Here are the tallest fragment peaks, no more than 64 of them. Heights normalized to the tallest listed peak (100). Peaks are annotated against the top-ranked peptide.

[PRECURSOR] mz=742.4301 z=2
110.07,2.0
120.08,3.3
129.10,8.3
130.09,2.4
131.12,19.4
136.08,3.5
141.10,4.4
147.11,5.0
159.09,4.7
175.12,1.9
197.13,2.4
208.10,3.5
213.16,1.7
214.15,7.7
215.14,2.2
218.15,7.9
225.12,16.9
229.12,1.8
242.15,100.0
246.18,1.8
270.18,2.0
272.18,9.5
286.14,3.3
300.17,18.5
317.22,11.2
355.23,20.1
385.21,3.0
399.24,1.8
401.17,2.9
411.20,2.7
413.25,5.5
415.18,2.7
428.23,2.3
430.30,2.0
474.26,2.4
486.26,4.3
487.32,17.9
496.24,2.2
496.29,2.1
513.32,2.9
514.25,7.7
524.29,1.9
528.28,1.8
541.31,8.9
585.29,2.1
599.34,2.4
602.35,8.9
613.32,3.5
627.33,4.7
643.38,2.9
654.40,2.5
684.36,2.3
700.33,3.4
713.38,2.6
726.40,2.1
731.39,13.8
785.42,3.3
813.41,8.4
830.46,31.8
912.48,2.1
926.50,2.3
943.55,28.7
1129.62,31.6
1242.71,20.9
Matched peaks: 147.11 = y1 +K; 218.15 = y2 +A; 317.22 = y3 +V; 430.30 = y4 +I; 487.32 = y5 +G; 602.35 = y6 +D; 731.39 = y7 +E; 830.46 = y8 +V; 943.55 = y9 +I; 1129.62 = y10 +W; 1242.71 = y11 +I; 242.15 = b2 +LQ; 355.23 = b3 +I; 541.31 = b4 +W; 654.40 = b5 +I; 129.10 = y1-H2O; 130.09 = y1-NH3; 713.38 = y7-H2O; 225.12 = b2-NH3; 524.29 = b4-NH3; 214.15 = a2; 513.32 = a4; 213.16 = IV internal; 229.12 = VE internal; 270.18 = GIV internal; 272.18 = IW-CO internal; 286.14 = DGI internal; 300.17 = IW internal; 385.21 = DGIV internal; 399.24 = WIV internal; 401.17 = VEDG internal; 413.25 = IWI internal; 415.18 = EDGI internal; 428.23 = QIW internal; 159.09 = Imm-W
Candidate: LQIWIVEDGIVAK
Estimated probability: 0.99
PTMs: none
Chemical formula: C70H114N16O19
Explained intensity: 79%
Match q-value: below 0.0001
Precursor neutral mass: 1482.846 Da
Residues the ladder does not order: L1-Q2

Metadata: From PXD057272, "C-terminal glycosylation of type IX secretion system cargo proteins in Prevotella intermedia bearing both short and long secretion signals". Sample source (organism): Prevotella intermedia ATCC 25611 = DSM 20706. The sample: strain: ATCC 25611; medium: brain-heart infusion and tryptic soy broth with hemin, vitamin K and cysteine; time: 24 h growth. For digestion, trypsin was used. MS used: Orbitrap Fusion Lumos.